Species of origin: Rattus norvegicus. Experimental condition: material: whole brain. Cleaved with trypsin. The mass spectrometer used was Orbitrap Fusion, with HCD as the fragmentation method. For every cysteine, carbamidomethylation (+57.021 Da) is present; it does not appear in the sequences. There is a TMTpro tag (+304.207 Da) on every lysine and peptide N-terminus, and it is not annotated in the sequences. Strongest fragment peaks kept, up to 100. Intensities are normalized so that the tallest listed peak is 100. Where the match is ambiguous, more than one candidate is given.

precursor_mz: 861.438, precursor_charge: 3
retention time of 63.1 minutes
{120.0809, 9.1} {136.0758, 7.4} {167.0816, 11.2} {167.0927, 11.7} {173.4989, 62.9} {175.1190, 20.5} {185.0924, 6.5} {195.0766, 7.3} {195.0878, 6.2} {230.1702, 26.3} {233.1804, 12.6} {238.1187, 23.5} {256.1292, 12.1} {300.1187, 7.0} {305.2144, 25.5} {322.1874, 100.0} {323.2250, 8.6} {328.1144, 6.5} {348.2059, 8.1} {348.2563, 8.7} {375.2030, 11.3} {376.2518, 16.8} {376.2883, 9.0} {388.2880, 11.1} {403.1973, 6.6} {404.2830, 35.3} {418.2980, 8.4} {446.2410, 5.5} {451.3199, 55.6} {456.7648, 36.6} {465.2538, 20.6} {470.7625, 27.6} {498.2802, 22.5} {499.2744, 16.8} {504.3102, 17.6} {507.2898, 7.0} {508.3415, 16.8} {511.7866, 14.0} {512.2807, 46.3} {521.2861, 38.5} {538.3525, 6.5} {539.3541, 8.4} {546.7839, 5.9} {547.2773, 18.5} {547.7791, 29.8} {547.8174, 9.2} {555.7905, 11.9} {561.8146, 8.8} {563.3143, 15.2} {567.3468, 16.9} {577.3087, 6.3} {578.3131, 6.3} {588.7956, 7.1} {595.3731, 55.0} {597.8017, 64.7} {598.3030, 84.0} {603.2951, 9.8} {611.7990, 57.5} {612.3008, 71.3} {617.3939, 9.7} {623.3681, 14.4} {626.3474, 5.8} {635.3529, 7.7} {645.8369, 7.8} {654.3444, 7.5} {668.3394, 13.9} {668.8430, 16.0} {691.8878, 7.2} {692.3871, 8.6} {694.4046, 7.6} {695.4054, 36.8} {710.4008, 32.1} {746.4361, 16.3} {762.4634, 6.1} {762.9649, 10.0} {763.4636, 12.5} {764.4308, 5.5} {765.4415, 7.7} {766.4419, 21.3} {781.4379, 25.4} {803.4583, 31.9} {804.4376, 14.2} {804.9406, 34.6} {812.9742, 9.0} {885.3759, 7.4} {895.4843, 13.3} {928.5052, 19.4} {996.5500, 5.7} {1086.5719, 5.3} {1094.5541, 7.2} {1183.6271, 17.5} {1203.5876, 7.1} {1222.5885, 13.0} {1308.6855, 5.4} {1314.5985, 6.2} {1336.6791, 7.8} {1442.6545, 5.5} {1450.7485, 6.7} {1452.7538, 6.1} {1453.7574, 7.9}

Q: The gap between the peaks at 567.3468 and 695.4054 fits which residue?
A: The residue mass of glutamine (Q) is 128.0586, which matches the gap of 128.0586.

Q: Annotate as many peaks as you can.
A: 451.32 y1; 595.37 y3; 695.41 b3; 404.28 b1; 710.40 y4; 305.21 whole tag; 781.44 y5; 238.12 int(PSA-H2O); 766.44 b4; 928.51 y6; 1183.63 y9; 567.35 b2; 895.48 b5; 1222.59 b8-CH4SO; 256.13 int(PSA); 120.08 immonium F; 376.29 a1; 692.39 y4-H2O; 539.35 a2; 136.08 immonium Y; 403.20 int(PSAF); 538.35 y2; 1086.57 y8

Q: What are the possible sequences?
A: VYQAEM(ox)DELPSAFADGSK - almost certain

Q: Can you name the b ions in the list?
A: b1, b2, b3, b4 and b5.